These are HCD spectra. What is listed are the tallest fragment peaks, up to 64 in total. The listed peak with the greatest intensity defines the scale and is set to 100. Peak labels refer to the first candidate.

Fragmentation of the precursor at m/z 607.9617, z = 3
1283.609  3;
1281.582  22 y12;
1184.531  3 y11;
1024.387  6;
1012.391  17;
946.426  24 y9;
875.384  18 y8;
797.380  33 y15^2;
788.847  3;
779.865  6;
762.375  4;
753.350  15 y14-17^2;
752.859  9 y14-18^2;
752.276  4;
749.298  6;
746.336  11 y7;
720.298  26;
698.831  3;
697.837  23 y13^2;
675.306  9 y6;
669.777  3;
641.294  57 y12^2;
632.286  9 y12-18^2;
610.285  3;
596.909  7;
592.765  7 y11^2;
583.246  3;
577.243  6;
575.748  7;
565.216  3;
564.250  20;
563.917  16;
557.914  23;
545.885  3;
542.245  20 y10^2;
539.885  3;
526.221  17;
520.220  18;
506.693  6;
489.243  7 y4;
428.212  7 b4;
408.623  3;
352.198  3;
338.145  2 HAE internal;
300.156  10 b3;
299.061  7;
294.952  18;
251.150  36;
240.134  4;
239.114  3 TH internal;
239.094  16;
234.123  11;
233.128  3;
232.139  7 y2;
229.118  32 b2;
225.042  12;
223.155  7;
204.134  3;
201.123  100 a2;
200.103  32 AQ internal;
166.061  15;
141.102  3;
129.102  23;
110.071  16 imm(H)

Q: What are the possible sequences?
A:
#1 DIAQIPTHAEAGEQEGR (very strong, 99%)